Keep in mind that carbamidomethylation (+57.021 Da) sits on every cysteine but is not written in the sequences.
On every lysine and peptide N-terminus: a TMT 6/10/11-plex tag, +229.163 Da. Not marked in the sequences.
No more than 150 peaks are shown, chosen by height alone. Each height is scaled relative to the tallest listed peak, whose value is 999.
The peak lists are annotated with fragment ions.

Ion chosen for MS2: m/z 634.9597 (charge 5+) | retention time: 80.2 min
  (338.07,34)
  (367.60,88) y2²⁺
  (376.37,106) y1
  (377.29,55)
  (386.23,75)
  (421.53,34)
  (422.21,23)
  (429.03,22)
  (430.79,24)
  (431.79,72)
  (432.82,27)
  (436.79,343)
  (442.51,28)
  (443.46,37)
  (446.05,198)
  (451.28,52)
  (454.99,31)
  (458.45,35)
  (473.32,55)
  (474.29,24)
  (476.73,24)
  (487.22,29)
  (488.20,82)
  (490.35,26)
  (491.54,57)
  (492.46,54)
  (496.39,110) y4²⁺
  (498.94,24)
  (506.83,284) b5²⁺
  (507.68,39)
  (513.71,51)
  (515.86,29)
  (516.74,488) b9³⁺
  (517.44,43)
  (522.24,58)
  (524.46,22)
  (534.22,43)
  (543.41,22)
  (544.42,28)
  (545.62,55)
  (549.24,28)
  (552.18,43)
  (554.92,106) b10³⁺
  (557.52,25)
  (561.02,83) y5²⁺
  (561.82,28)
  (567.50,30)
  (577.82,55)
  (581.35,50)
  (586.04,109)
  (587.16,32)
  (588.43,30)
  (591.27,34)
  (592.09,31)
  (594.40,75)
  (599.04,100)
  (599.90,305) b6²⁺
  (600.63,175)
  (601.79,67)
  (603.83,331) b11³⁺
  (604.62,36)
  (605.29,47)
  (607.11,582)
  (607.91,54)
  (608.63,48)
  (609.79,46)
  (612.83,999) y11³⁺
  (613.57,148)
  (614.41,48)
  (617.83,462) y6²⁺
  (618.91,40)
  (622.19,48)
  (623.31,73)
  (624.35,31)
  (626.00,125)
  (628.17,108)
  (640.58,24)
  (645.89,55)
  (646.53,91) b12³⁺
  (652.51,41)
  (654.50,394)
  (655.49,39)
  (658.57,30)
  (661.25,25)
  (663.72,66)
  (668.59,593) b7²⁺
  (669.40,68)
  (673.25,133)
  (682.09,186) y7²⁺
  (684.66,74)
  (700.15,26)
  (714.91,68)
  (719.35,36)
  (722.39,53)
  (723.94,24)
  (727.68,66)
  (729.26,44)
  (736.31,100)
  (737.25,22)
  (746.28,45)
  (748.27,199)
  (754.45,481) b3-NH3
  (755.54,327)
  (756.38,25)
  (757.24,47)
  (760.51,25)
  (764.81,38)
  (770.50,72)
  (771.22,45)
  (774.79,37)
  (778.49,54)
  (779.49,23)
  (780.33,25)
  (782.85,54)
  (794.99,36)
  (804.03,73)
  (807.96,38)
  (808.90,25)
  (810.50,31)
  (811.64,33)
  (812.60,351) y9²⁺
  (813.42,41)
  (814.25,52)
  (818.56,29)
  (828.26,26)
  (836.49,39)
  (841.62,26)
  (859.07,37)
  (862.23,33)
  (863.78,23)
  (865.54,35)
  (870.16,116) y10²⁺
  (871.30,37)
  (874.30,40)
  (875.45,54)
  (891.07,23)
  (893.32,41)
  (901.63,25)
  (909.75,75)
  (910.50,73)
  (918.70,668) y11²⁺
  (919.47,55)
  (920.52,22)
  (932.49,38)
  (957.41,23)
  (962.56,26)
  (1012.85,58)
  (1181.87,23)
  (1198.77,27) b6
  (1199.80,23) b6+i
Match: KLALQWHPDNFQNEEEKK
Conf.: 99%
Formula: C133[13C]16H232N32[15N]4O39
Precursor mass error: -2.3 ppm
Matched intensity: 43%
Backbone bonds with an ion: 12 of 17
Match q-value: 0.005
From protein: DnaJ homolog subfamily C member 3 (DNAJC3, Q13217)
Position in protein: 416-433
Protein's organism: Homo sapiens

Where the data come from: Sample origin: Homo sapiens. Conditions of this sample: fraction: 2. Digestion of the proteins employed trypsin. Tandem mass spectra were obtained on Orbitrap Fusion Lumos by means of CID fragmentation. Fragment m/z values are accurate only to about 0.5.